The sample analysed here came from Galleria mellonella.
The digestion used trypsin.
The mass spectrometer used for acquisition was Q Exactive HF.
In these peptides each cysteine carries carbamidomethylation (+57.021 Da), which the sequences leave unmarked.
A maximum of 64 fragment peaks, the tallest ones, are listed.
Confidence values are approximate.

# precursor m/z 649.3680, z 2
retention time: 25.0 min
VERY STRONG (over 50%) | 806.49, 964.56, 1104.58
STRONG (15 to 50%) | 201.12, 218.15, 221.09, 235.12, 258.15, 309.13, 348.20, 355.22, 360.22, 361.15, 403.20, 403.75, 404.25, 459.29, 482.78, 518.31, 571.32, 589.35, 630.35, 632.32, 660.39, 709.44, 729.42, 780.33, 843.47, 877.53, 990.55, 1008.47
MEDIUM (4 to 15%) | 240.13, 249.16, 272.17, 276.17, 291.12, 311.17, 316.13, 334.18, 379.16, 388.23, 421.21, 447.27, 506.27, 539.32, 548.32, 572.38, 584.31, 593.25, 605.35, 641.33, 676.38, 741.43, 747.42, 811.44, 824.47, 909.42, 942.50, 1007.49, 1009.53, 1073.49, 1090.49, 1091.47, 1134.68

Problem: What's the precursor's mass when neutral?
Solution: That works out to 1296.721 Da: (m/z − 1.00728) × 2.

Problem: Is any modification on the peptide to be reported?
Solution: The answer is no.

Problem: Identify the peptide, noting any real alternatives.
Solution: YGISAPHIVAAAK
Assignment confidence: 99%

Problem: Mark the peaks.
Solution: y(2) at 218.15, y(4) at 360.22, y(5) at 459.29, y(6) at 572.38, y(7) at 709.44, y(7)^2+ at 355.22, y(8) at 806.49, y(8)^2+ at 403.75, y(9) at 877.53, y(10) at 964.56, y(10)^2+ at 482.78, y(11)^2+ at 539.32, y(12) at 1134.68, b(2) at 221.09, b(3) at 334.18, b(4) at 421.21, y(2)-17 at 201.12, b(4)-18 at 403.20, internal GIS-18 at 240.13, internal GIS at 258.15, internal PHI at 348.20, internal PHIV at 447.27, internal PHIVA at 518.31, internal PHIVAA at 589.35